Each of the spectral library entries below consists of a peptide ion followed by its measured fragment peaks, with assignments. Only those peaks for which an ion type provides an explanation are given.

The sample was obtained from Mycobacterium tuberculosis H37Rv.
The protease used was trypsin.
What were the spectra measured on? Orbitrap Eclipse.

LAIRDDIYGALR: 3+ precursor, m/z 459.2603
136.076 = 620 imm Y
157.133 = 509 a2
158.092 = 140 y1-NH3
175.119 = 649 y1
185.128 = 143 b2
288.203 = 128 y2
359.241 = 121 y3
416.263 = 679 y4
500.248 = 167 internal IRDD
579.327 = 380 y5
596.327 = 255 y10(2+)
631.848 = 444 y11(2+)
684.369 = 1000 b6
692.405 = 126 y6
797.457 = 250 b7
807.433 = 135 y7
Confidence in the match: near certain

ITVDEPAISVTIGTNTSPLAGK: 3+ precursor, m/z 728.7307
159.076 = 85 internal GT
169.099 = 96 internal PA
187.144 = 513 a2
197.129 = 185 b2-H2O
204.135 = 156 y2
215.139 = 281 b2
227.102 = 86 internal EP
275.172 = 153 y3
282.182 = 235 internal PAI
296.196 = 163 b3-H2O
485.309 = 554 y5
572.340 = 237 y6
673.393 = 359 y7
726.368 = 292 b7
787.431 = 257 y8
839.452 = 201 b8
888.478 = 278 y9
908.472 = 277 b9-H2O
926.493 = 173 b9
927.488 = 290 y10-H2O
945.503 = 1000 y10
1141.624 = 144 y12-H2O
1142.610 = 139 y12-NH3
1159.634 = 245 y12
1327.715 = 125 y14-H2O
Confidence in the match: near certain

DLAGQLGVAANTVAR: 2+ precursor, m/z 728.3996
129.066 = 75 internal AG
143.118 = 34 internal LG-CO
158.093 = 42 y1-NH3
171.112 = 55 internal LG
175.119 = 193 y1
186.087 = 75 internal GQ
201.124 = 369 a2
229.119 = 197 b2
257.125 = 132 internal AGQ
299.172 = 53 internal GQL
300.156 = 108 b3
357.177 = 92 b4
446.272 = 41 y4
485.243 = 44 b5
560.317 = 66 y5
631.349 = 191 y6
655.344 = 49 b7
702.392 = 490 y7
801.458 = 193 y8
858.481 = 1000 y9
971.566 = 387 y10
1099.624 = 68 y11
1156.649 = 201 y12
Confidence in the match: near certain